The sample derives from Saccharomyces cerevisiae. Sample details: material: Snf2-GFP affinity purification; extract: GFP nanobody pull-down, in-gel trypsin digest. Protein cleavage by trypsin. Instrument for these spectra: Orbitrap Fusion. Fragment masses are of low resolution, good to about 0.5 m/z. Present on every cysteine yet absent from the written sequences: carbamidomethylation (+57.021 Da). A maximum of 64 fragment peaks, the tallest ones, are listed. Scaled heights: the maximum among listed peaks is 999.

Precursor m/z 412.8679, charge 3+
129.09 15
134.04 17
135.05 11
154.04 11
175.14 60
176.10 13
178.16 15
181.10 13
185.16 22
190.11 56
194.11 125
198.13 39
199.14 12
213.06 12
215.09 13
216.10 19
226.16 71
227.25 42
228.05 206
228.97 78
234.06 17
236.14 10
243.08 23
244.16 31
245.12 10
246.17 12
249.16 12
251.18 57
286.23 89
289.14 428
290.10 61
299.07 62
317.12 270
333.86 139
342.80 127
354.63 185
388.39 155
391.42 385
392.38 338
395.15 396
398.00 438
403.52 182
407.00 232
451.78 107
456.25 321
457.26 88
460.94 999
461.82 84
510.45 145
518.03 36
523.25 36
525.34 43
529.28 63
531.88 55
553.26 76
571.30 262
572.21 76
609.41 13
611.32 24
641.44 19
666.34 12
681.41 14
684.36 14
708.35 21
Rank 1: SGSPISHMQHR (80%)
Precursor neutral mass: 1235.582 Da
Annotated peaks:
175.14: y1+
286.23: y4++
333.86: b7++
354.63: y5++
398.00: y6++
407.00: p-H2O+++
529.28: b6+
531.88: b10++
553.26: y4-H2O+
571.30: y4+
572.21: y4+ isotope
708.35: y5+